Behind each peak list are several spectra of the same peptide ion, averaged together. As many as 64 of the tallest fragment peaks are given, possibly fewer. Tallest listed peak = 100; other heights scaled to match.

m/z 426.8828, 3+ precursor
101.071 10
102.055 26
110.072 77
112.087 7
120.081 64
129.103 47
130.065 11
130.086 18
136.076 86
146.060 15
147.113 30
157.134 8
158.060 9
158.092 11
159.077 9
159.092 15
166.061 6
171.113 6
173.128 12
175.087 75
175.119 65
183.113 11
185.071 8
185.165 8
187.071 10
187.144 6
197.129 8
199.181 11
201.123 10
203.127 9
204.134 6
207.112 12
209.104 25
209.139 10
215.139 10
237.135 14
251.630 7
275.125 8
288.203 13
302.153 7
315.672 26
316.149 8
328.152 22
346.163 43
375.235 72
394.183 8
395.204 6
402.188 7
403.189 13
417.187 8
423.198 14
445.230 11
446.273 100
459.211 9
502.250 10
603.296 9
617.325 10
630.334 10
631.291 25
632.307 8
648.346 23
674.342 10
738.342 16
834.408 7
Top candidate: AHHVGEW[Oxidation]ASLR (prob. 99%)
Modified residues: oxidation on W7; Chemical formula: C56H83N19O16; Calculated mass: 1277.6265 Da; Explained intensity: 56%; Cleavages seen: 9 of 10; Order taken from the database: A1-H2
Fragment annotation:
175.119: y1
288.203: y2
375.235: y3
446.273: y4
648.346: y5
834.408: y7
209.104: b2
346.163: b3
445.230: b4
502.250: b5
251.630: b5²⁺
631.291: b6
316.149: b6²⁺
417.187: b7²⁺
158.092: y1-NH3
630.334: y5-H2O
315.672: y5-H2O²⁺
328.152: b3-H2O
603.296: a6
159.077: int(AS)
173.128: int(SL-CO)
183.113: int(SL-H2O)
187.071: int(GE)
201.123: int(SL)
209.139: int(HV-CO)
237.135: int(HV)
275.125: int(HH)
423.198: int(HVGE)
102.055: E immonium
110.072: H immonium
112.087: R-NH3 immonium
159.092: W immonium

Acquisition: The specimen is from Escherichia coli. Acquired with HCD fragmentation.